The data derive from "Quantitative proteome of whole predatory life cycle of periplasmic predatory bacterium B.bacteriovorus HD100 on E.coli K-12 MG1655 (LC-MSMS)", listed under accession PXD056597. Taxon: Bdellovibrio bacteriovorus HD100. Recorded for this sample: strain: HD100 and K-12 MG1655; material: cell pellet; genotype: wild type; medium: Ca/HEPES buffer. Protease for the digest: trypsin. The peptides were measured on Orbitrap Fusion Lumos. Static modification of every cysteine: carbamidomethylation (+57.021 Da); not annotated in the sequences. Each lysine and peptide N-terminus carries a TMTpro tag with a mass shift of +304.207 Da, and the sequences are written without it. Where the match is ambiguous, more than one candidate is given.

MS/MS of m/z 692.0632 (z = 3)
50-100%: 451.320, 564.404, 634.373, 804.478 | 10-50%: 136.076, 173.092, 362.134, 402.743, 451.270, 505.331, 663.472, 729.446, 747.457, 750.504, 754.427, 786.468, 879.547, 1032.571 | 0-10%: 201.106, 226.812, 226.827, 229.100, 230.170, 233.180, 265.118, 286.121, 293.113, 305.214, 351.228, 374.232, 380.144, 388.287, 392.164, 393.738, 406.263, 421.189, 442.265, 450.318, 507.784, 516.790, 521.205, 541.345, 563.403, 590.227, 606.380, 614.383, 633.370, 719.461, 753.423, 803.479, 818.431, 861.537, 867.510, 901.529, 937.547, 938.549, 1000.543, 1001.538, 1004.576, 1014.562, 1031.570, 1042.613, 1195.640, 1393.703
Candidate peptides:
#1 TVEIGPMYESVLK: 0.99
Monoisotopic mass: 2073.1677 Da
Precursor error: +0.0 ppm
Intensity explained: 78%
Bonds covered: 12 of 12
Source protein: Glutamine-dependent NAD(+) synthetase (nadE, Q6MGT5)
Residues: 350-362
Neutral mass: 2073.168 Da
Stretches of unproven order: none
Peak identities:
  451.320 y(1)
  564.404 y(2)
  663.472 y(3)
  750.504 y(4)
  879.547 y(5)
  1042.613 y(6)
  406.263 b(1)
  505.331 b(2)
  634.373 b(3)
  747.457 b(4)
  804.478 b(5)
  901.529 b(6)
  1032.571 b(7)
  1195.640 b(8)
  861.537 y(5)-H2O
  729.446 b(4)-H2O
  786.468 b(5)-H2O
  1014.562 b(7)-H2O
  1393.703 b(10)-H2O
  606.380 a(3)
  719.461 a(4)
  1004.576 a(7)
  201.106 internal PM-CO
  229.100 internal PM
  265.118 internal YE-CO
  286.121 internal GPM
  293.113 internal YE
  362.134 internal YES-H2O
  380.144 internal YES
  392.164 internal PMY
  521.205 internal PMYE
  136.076 imm. Y
  305.214 whole tag